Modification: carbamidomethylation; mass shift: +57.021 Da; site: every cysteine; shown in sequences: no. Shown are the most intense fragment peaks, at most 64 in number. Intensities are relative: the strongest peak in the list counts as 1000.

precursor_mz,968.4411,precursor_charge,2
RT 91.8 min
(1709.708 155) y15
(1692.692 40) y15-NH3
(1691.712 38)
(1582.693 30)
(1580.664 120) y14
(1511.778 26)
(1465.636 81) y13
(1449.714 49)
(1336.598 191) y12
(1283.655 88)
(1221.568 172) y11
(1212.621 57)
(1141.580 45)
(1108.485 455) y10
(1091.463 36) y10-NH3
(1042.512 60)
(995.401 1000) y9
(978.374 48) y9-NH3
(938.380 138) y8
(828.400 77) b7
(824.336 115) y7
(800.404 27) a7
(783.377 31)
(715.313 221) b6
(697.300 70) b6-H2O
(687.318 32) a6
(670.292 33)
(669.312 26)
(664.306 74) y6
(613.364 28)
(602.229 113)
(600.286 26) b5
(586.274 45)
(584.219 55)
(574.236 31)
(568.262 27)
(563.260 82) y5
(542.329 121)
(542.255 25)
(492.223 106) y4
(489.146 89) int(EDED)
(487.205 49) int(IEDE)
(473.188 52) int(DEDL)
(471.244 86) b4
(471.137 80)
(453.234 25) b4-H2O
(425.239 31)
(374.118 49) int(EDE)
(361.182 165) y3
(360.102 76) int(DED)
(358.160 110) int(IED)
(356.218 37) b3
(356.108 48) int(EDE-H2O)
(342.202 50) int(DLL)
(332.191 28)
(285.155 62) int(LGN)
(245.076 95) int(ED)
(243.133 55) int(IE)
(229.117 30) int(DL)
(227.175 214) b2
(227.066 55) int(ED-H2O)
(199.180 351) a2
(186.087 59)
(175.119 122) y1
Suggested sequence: IIEDEDLLGNCTAMGER
Confidence in the match: 0.99
Runners-up: -
PTMs: only the fixed ones | Monoisotopic mass: 1934.8714 Da | Precursor mass error: -1.9 ppm | Intensity explained: 82% | Bond coverage: 14 of 16 | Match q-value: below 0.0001 | Precursor neutral mass: 1934.868 Da | Stretches of unproven order: G15-E16

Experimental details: Organisms in this study: Alteromonas macleodii and Ruegeria pomeroyi DSS-3. Sample conditions: strain: DSS-3; material: cells; medium: acetate. Protein cleavage by trypsin. Note that the instrument was Orbitrap Fusion.